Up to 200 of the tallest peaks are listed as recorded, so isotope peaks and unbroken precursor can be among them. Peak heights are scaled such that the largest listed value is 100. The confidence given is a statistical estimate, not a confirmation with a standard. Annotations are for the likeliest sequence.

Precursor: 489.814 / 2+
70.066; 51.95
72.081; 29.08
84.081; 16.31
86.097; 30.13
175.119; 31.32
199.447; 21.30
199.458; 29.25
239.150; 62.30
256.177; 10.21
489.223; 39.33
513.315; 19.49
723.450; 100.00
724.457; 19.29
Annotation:
175.119,y1
513.315,y4
723.450,y6
256.177,b2
239.150,b2-NH3
70.066,immonium P
72.081,immonium V
86.097,immonium L/I
724.457,y6+i
Top candidate: VRPLPLQR
Match probability: 75%
Measured neutral mass: 977.613 Da

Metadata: The specimen is from Rattus norvegicus. Sample conditions: method: nanoLC-MS/MS, data-dependent acquisition, label-free. The protein sample was treated with trypsin for digestion.